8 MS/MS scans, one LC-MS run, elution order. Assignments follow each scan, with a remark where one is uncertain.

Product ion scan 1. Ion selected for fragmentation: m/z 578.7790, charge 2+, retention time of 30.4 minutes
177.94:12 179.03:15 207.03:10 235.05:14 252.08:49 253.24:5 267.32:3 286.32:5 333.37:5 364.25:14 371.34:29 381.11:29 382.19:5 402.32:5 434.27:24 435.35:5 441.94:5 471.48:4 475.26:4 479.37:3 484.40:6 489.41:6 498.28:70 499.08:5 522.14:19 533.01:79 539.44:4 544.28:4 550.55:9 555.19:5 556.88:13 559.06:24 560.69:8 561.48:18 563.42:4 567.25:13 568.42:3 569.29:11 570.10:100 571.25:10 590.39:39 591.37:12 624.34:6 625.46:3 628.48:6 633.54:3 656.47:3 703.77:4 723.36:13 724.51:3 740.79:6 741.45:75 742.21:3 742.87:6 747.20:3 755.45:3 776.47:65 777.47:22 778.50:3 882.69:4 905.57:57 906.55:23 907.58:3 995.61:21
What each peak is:
* 434.27 = y4
* 267.32 = y5²⁺
* 590.39 = y6
* 776.47 = y7
* 905.57 = y8
* 252.08 = b2
* 381.11 = b3
* 567.25 = b4
* 624.34 = b5
* 723.36 = b6
* 570.10 = p-H2O²⁺
* 382.19 = b3 iso1
* 435.35 = y4 iso1
* 568.42 = b4 iso1
* 591.37 = y6 iso1
* 625.46 = b5 iso1
* 724.51 = b6 iso1
* 777.47 = y7 iso1
* 906.55 = y8 iso1
Best candidate: [Carbamidomethyl]-GHEWGVTTGR
Conf.: weak, 45%
Also possible: GH[Carbamidomethyl]EWGVTTGR - very weak, 25%

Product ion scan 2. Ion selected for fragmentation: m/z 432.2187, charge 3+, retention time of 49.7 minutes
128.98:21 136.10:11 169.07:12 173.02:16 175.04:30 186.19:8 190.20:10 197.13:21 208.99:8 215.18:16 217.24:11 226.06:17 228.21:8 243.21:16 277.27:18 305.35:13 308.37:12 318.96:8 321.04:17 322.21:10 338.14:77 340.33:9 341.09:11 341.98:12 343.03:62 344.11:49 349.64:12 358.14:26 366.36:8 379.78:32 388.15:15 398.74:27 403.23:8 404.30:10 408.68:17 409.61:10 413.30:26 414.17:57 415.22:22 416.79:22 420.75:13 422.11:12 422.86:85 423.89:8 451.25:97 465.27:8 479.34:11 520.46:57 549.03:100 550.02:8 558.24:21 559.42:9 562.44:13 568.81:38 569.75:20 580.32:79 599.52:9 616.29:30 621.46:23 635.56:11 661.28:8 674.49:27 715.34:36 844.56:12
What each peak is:
* 175.04 = y1
* 338.14 = y2
* 451.25 = y3
* 580.32 = y4
* 340.33 = y5²⁺
* 616.29 = b4
* 715.34 = b5
* 358.14 = b5²⁺
* 422.86 = b6²⁺
* 479.34 = b7²⁺
* 661.28 = y5-H2O
* 136.10 = imm Y
Best candidate: [Carbamidomethyl]-WKEDVELYR
Conf.: weak, 45%
Also possible: WK[Carbamidomethyl]EDVELYR - very weak, 20%; WKE[Carbamidomethyl]DVELYR - very weak, 5%

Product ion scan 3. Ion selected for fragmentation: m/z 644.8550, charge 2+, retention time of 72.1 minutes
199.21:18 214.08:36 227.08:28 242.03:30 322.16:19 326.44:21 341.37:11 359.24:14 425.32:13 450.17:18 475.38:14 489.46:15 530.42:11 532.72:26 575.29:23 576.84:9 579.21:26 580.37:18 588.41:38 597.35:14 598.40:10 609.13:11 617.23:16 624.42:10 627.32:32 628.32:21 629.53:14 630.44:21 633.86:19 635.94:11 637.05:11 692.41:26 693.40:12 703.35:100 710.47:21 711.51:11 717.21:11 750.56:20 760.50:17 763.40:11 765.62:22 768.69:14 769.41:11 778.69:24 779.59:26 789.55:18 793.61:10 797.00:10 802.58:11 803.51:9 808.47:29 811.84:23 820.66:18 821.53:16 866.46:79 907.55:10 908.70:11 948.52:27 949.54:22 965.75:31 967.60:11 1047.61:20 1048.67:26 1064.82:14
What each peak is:
* 322.16 = y2
* 450.17 = y3
* 692.41 = y5
* 948.52 = y7
* 1047.61 = y8
* 242.03 = b2
* 341.37 = b3
* 597.35 = b5
* 710.47 = b6
* 967.60 = b8
* 214.08 = a2
* 635.94 = p-H2O²⁺
* 711.51 = b6 iso1
Best candidate: [Carbamidomethyl]-ALVQQLEQFR
Conf.: weak, 50%
Also possible: -

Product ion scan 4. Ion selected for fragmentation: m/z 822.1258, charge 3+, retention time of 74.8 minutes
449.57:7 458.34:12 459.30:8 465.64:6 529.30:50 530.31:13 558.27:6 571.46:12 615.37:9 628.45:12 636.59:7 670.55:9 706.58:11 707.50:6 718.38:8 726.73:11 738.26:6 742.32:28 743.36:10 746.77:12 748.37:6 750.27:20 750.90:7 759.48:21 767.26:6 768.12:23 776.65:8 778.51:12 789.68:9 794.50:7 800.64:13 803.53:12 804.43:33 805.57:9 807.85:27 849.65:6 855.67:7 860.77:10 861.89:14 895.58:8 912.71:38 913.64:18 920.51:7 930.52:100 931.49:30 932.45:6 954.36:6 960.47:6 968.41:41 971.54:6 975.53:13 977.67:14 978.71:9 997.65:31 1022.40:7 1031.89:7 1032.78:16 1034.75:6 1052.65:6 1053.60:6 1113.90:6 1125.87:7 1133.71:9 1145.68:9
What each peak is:
* 529.30 = y5
* 628.45 = y6
* 742.32 = y7
* 855.67 = y8
* 912.71 = y9
* 860.77 = y17²⁺
* 750.27 = y23³⁺
* 861.89 = b18²⁺
* 968.41 = b20²⁺
* 1145.68 = b24²⁺
* 768.12 = b16-H2O²⁺
* 530.31 = y5 iso1
* 743.36 = y7 iso1
* 913.64 = y9 iso1
Best candidate: ESLSGQ[Deamidated]AAARPLVATVGLNVPASVR
Conf.: weak, 50%
Also possible: ESLSGQAAAR[Deamidated]PLVATVGLNVPASVR - very weak, 20%; ESLSGQAAARPLVATVGLNVPASVR at M+1 - very weak, 10%

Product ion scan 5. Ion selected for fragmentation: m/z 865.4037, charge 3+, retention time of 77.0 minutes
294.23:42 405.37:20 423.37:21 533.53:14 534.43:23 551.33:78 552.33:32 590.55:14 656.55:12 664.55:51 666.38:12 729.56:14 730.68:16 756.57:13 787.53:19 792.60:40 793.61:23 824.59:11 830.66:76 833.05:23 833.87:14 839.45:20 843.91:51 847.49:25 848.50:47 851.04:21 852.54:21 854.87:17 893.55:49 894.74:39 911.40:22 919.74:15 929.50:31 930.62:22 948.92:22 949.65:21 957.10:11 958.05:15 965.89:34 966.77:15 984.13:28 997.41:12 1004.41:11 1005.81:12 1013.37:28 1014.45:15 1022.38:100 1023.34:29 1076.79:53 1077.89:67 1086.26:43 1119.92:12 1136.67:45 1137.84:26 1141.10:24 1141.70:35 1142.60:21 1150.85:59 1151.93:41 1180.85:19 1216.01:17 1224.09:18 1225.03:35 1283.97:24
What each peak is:
* 294.23 = y2
* 423.37 = y3
* 551.33 = y4
* 664.55 = y5
* 792.60 = y6
* 893.55 = y7
* 1136.67 = y9
* 1283.97 = y10
* 833.05 = y13²⁺
* 656.55 = b13²⁺
* 787.53 = b15²⁺
* 965.89 = b18²⁺
* 1022.38 = b19²⁺
* 1225.03 = b22²⁺
* 405.37 = y3-H2O
* 534.43 = y4-NH3
* 957.10 = b18-H2O²⁺
* 552.33 = y4 iso1
* 793.61 = y6 iso1
* 1137.84 = y9 iso1
Best candidate: RAGAEGSSN[Deamidated]VFSM[Oxidation]FDQTQIQEFK
Conf.: very weak, 35%
Also possible: RAGAEGSSNVFSM[Oxidation]FDQTQIQEFK at M+1 - very weak, 30%; RAGAEGSSNVFSM[Oxidation]FDQ[Deamidated]TQIQEFK - very weak, 5%

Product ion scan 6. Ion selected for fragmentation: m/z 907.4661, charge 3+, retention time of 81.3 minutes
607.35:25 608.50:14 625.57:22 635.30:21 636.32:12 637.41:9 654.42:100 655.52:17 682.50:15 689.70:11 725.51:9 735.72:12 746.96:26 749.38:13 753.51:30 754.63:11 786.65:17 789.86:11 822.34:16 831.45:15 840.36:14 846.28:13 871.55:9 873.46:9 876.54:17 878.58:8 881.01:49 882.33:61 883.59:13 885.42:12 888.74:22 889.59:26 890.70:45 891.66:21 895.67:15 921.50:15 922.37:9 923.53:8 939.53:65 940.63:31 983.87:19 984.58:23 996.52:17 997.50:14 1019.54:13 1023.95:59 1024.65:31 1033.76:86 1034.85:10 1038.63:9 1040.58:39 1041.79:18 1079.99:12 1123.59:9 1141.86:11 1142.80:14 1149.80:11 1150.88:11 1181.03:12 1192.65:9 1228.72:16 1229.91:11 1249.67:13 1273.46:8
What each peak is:
* 654.42 = y6
* 753.51 = y7
* 939.53 = y9
* 1040.58 = y10
* 1228.72 = y12
* 895.67 = y17²⁺
* 789.86 = b14²⁺
* 840.36 = b15²⁺
* 890.70 = b16²⁺
* 983.87 = b18²⁺
* 1033.76 = b19²⁺
* 1181.03 = b22²⁺
* 921.50 = y9-H2O
* 1123.59 = y11-H2O
* 1024.65 = b19-H2O²⁺
* 655.52 = y6 iso1
* 754.63 = y7 iso1
* 922.37 = y9-H2O iso1
* 940.63 = y9 iso1
* 1229.91 = y12 iso1
Best candidate: KTFSHELSDFGLESTTGEVPVVAIR at M+1
Conf.: moderate, 80%
Also possible: -

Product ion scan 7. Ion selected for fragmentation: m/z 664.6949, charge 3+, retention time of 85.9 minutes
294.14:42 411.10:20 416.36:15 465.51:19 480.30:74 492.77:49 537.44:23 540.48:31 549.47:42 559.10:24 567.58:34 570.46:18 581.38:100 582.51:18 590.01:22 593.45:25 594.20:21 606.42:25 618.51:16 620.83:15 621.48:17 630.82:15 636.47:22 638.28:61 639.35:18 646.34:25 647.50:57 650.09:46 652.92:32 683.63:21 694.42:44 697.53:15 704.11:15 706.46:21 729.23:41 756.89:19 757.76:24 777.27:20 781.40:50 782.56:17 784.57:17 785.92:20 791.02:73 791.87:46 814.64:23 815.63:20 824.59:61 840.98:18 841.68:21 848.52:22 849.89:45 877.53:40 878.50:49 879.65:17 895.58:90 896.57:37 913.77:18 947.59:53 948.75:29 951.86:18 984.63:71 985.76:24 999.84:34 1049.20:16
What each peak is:
* 294.14 = y2
* 480.30 = y4
* 581.38 = y5
* 694.42 = y6
* 781.40 = y7
* 895.58 = y8
* 540.48 = y10²⁺
* 784.57 = b7
* 984.63 = b9
* 492.77 = b9²⁺
* 549.47 = b10²⁺
* 606.42 = b11²⁺
* 650.09 = b12²⁺
* 706.46 = b13²⁺
* 756.89 = b14²⁺
* 849.89 = b16²⁺
* 840.98 = b16-H2O²⁺
* 582.51 = y5 iso1
* 782.56 = y7 iso1
* 896.57 = y8 iso1
* 985.76 = b9 iso1
Best candidate: AVEK[Carbamidomethyl]LSVEALNSLTGEFK
Conf.: very weak, 35%
Also possible: [Carbamidomethyl]-AVEKLSVEALNSLTGEFK - very weak, 25%; AVE[Carbamidomethyl]KLSVEALNSLTGEFK - very weak, 10%

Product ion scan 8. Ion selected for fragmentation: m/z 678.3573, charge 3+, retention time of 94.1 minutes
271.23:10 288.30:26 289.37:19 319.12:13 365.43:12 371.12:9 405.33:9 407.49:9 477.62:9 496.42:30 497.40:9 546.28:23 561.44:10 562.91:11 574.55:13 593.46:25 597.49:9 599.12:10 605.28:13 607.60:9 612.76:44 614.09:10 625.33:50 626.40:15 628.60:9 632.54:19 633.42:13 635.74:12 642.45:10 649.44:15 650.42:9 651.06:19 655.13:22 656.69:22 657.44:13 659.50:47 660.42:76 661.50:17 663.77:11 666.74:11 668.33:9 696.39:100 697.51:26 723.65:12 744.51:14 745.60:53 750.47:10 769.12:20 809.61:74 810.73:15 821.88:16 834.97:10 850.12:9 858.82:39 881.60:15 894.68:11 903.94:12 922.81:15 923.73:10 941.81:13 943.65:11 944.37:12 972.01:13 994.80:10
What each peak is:
* 365.43 = y3
* 496.42 = y4
* 625.33 = y5
* 696.39 = y6
* 809.61 = y7
* 922.81 = y8
* 628.60 = y11²⁺
* 612.76 = b11²⁺
* 944.37 = b17²⁺
* 574.55 = b5-H2O
* 497.40 = y4 iso1
* 626.40 = y5 iso1
* 697.51 = y6 iso1
* 810.73 = y7 iso1
* 923.73 = y8 iso1
Best candidate: LLVEHQ[Deamidated]GVSFLLAEMAM[Oxidation]K
Conf.: weak, 60%
Also possible: LLVEHQGVSFLLAEMAM[Oxidation]K at M+1 - very weak, 15%; LLVEHQ[Deamidated]GVSFLLAEM[Oxidation]AMK - very weak, 10%
Protein match: Medium-chain specific acyl-CoA dehydrogenase, mitochondrial (Acadm, P45952)

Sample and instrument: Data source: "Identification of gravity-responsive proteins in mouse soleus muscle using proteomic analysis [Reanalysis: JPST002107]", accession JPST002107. Organism(s): Mus musculus. Soleus muscle proteins, apparently split into soluble and insoluble fractions, tryptic digestion, LC-MS/MS data-dependent acquisition on LTQ Orbitrap Elite; Mascot search against UniProt, 1% FDR; label-free quantification in Progenesis. Digestion enzyme: trypsin. The mass spectrometer used was LTQ Orbitrap Elite, with CID as the fragmentation method. MS2 resolution: low (0.5 m/z tolerance).